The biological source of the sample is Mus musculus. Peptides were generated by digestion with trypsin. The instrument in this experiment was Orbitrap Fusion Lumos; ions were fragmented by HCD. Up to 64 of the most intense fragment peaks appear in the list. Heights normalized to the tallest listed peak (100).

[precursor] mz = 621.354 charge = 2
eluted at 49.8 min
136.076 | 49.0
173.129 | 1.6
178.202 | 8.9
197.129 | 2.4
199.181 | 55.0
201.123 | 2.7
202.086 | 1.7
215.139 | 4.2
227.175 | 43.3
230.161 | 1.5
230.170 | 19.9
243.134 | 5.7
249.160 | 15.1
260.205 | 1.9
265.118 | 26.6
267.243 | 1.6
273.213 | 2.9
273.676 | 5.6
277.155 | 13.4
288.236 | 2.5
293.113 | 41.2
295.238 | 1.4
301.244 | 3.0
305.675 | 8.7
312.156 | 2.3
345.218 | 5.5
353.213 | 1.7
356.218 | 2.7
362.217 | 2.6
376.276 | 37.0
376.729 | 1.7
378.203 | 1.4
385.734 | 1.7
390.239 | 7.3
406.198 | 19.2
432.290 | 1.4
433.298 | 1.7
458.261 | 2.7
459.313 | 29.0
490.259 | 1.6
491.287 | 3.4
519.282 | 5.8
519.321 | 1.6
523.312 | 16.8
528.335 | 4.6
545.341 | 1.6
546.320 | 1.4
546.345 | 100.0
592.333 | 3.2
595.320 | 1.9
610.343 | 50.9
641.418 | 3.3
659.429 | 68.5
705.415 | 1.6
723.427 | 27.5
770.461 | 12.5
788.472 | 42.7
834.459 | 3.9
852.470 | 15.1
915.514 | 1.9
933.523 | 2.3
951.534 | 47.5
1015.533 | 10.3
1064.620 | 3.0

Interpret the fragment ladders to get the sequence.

The neutral mass is 1240.693 Da for the 2+ precursor at m/z 621.354.

y series, C-terminal residue first, counted from water plus a proton (19.018):
y1 376.276: +357.258 = K(+229.16)
y2 523.312: +147.036 = M(+15.99)
y3 610.343: +87.031 = S
y4 723.427: +113.084 = L/I
y5 852.470: +129.043 = E
y6 1015.533: +163.063 = Y
MH+ - last y ion: 226.17 = perhaps L/I + L/I

From the N-terminus, the b series, with one proton (1.007) as its origin:
b2 227.175: +226.168 = perhaps L/I + L/I
b3 390.239: +163.064 = Y
b4 519.282: +129.043 = E

From these steps alone: <226.168>YELSM(ox)K(tmt). Each L may be isoleucine.

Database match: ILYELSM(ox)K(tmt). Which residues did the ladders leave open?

IL accounts for the 226.168 gap (calc. 226.168).
Calculated mass 1240.694 Da; observed 1240.693 Da.

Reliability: near certain, 99%
Ions assigned: y3-CH4SO at 546.345, y4-CH4SO at 659.429, a2 at 199.181, y3 at 610.343, imm. Y at 136.076, y6-CH4SO at 951.534, b2 at 227.175, y5-CH4SO at 788.472, y1 at 376.276, y2-CH4SO at 459.313, y4 at 723.427, tag ion at 230.170, int. LYE at 406.198, y2 at 523.312, y5 at 852.470, y6 at 1015.533, b3 at 390.239, b4 at 519.282, y5-H2O at 834.459, a4 at 491.287, y3-H2O at 592.333, y7-CH4SO at 1064.620, y4²⁺ at 362.217, y4-H2O²⁺ at 353.213, y4-H2O at 705.415